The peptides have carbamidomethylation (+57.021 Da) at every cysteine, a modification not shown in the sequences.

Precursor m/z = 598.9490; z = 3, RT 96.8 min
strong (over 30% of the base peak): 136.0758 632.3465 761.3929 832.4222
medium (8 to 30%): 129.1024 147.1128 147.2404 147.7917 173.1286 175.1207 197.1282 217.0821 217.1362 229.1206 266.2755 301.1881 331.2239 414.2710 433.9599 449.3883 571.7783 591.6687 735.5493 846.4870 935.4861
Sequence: TNTEVSEAMAEMSLGPK
Reliability: 0.90
Runners-up: n/a
Mods: none; Theoretical neutral mass: 1793.8176 Da; Error: +4.2 ppm; Backbone bonds with an ion: 6 of 16; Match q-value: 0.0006; Protein: Ankyrin repeat and LEM domain-containing protein 2 (Ankle2, Q6P1H6); Species: Mus musculus; Measured neutral mass: 1793.825 Da; Residues whose order the peaks leave open: T1-M9, M12-S13, G15-P16
Interpreted peaks: 129.1024: y1-H2O | 147.1128: y1 | 217.0821: int(SE) | 229.1206: int(EV) | 301.1881: y3 | 414.2710: y4 | 632.3465: y6 | 761.3929: y7 | 832.4222: y8

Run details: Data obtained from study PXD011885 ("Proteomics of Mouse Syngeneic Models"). The sample material stems from Mus musculus. Protein cleavage by trypsin. Fragmentation by HCD; spectra measured on Q Exactive.